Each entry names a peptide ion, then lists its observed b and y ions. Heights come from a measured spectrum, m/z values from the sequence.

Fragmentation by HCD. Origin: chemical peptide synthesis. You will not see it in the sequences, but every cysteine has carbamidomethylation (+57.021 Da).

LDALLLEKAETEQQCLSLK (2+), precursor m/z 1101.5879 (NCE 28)
147.113[40] = y1
260.197[160] = y2
300.155[330] = b3
347.229[370] = y3
413.239[470] = b4
460.313[70] = y4
526.324[500] = b5
620.344[260] = y5
639.408[320] = b6
717.867[50] = y12^2
748.402[180] = y6
768.450[370] = b7
782.388[50] = y13^2
838.930[230] = y14^2
871.935[50] = b15^2
876.461[280] = y7
895.472[220] = y15^2
896.545[190] = b8
952.014[70] = y16^2
967.582[450] = b9
987.532[950] = y17^2
1005.503[180] = y8
1096.625[480] = b10
1106.551[450] = y9
1197.672[140] = b11
1235.594[540] = y10
1306.631[1000] = y11
1326.715[150] = b12
1434.726[450] = y12
1563.768[340] = y13
1582.832[60] = b14
1676.852[210] = y14

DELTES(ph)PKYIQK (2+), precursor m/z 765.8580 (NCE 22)
147.113[400] = y1
245.077[300] = b2
275.171[420] = y2
358.161[290] = b3
388.255[220] = y3
459.209[260] = b4
551.319[280] = y4
587.281[470] = y9^2
588.251[110] = b5
643.823[1000] = y10^2
708.345[810] = y11^2
776.466[650] = y6
943.465[350] = y7
980.397[190] = b8
1072.507[130] = y8
1143.461[240] = b9
1173.555[170] = y9
1256.545[370] = b10
1384.603[490] = b11

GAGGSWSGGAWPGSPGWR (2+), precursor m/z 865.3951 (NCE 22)
175.119[29] = y1
515.273[265] = y4
602.305[29] = y5
659.326[59] = y6
700.828[29] = y13^2
756.379[1000] = y7
788.332[118] = b10
801.366[59] = y16^2
942.458[235] = y8
974.411[353] = b11
1013.495[59] = y9
1070.517[59] = y10
1127.538[177] = y11
1214.570[206] = y12
1215.518[147] = b14
1400.649[29] = y13

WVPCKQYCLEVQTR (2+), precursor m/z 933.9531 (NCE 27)
286.155[50] = b2
503.294[30] = y4
632.336[20] = y5
662.838[30] = y10^2
742.853[20] = y11^2
791.379[1000] = y12^2
840.913[30] = y13^2
905.451[30] = y7
1068.514[70] = y8
1196.573[90] = y9
1324.668[40] = y10
1581.751[120] = y12